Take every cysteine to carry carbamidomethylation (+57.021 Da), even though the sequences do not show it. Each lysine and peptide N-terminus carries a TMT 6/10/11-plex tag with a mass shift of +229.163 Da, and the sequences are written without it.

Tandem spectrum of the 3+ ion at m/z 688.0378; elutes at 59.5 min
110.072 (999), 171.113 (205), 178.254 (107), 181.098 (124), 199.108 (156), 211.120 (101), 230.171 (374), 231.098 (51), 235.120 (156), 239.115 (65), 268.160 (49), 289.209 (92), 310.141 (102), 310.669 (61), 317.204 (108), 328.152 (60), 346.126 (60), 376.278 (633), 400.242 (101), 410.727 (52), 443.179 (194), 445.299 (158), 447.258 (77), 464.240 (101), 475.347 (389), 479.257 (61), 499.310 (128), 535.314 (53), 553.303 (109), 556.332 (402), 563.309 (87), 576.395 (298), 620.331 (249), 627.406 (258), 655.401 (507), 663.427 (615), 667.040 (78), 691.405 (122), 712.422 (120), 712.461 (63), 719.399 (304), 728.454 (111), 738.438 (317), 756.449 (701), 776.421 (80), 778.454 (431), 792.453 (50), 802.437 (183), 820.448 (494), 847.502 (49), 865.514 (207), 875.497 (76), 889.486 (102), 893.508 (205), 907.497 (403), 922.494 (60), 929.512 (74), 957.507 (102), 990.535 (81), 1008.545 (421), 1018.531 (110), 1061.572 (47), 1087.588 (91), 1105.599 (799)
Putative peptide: SM[+15.9949]VGVTHPTEDSTVK
Probability correct: 0.99
Formula: C82[13C]8H150N20[15N]2O30S
Theoretical neutral mass: 2061.0818 Da
Bond coverage: 14 of 14
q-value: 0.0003
Species: Desulfitobacterium hafniense
Precursor neutral mass: 2061.092 Da
Order not fixed by the main ion series: none
Matched peaks:
* 110.072 = imm H
* 171.113 = int(PT-CO)
* 181.098 = int(PT-H2O)
* 199.108 = int(PT)
* 211.120 = int(TH-CO)
* 230.171 = whole tag
* 231.098 = int(TE)
* 235.120 = int(HP)
* 239.115 = int(TH)
* 289.209 = a1
* 310.141 = int(PTE-H2O)
* 317.204 = b1
* 328.152 = int(PTE)
* 346.126 = int(TED)
* 376.278 = y1
* 400.242 = b2-CH4SO
* 443.179 = int(PTED)
* 464.240 = b2
* 475.347 = y2
* 479.257 = b7++
* 499.310 = b3-CH4SO
* 535.314 = a3
* 553.303 = y8++
* 556.332 = b4-CH4SO
* 563.309 = b3
* 576.395 = y3
* 620.331 = b4
* 655.401 = b5-CH4SO
* 663.427 = y4
* 691.405 = a5
* 719.399 = b5
* 756.449 = b6-CH4SO
* 778.454 = y5
* 792.453 = a6
* 802.437 = b6-H2O
* 820.448 = b6
* 889.486 = y6-H2O
* 893.508 = b7-CH4SO
* 907.497 = y6
* 929.512 = a7
* 957.507 = b7
* 990.535 = y7-H2O
* 1008.545 = y7
* 1087.588 = y8-H2O
* 1105.599 = y8

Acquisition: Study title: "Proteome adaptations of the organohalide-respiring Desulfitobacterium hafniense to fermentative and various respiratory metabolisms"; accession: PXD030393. The sample was taken from Desulfitobacterium hafniense DCB-2. Sample details: strain: DCB-2; material: cells; extract: OFF-Gel peptide fraction; fraction: 05. Digest: trypsin. Measured on Orbitrap Fusion Lumos (HCD).